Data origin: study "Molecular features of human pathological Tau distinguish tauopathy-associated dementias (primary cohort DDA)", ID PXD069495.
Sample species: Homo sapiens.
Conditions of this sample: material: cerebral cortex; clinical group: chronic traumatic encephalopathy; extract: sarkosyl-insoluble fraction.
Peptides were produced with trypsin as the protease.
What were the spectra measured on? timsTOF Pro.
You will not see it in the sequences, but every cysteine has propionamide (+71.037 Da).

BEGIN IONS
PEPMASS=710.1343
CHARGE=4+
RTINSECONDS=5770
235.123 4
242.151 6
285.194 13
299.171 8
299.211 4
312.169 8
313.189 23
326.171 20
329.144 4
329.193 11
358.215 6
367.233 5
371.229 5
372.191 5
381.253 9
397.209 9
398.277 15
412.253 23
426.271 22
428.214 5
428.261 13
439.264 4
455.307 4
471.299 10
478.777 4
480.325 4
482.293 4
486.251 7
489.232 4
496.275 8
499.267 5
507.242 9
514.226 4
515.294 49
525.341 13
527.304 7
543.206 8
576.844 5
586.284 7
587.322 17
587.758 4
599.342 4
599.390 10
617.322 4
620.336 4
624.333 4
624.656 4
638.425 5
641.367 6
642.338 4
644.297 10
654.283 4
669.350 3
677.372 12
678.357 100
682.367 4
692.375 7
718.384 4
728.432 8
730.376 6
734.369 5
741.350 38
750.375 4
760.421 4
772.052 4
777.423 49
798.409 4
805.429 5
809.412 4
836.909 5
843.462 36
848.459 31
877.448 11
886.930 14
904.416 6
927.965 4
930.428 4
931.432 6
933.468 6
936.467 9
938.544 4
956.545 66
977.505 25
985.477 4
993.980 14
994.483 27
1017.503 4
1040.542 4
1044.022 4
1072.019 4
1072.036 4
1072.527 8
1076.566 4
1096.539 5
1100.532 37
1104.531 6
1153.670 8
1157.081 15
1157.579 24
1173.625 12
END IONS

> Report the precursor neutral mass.
Neutral mass = 4 × (m/z − 1.00728) = 2836.508 Da.

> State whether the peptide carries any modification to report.
None.

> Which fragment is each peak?
y5 (507.242) | y6 +H (644.297) | y7 +P (741.350) | y8 +Y (904.416) | y9 +I (1017.503) | y10 +S (1104.531) | y16²⁺ (886.930) | y17²⁺ +V (936.467) | y17³⁺ (624.656) | y18²⁺ +D (993.980) | y20²⁺ +GV (1072.019) | y21²⁺ +G (1100.532) | y22²⁺ +L (1157.081) | b3 +IGA (242.151) | b4 +A (313.189) | b5 +L (426.271) | b6 +V (525.341) | b7 +L (638.425) | y5-H2O (489.232) | y13-H2O²⁺ (750.375) | y17-NH3²⁺ (927.965) | y18-NH3²⁺ (985.477) | a4 (285.194) | a5 (398.277) | internal GGVD (329.144) | y18²⁺ isotope (994.483) | y20²⁺ isotope (1072.527) | y22²⁺ isotope (1157.579)

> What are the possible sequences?
1) IGAALVLGGVDVTGPHLYSIYPHGSTDK (99%)

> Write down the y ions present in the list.
y5, y6, y7, y8, y9, y10, y16, y17, y18, y20, y21 and y22.

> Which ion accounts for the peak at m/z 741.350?
The peak at m/z 741.350 is assigned to y7, which represents the last 7 residues (PHGSTDK), charge 1+.

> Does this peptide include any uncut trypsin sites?
No, none.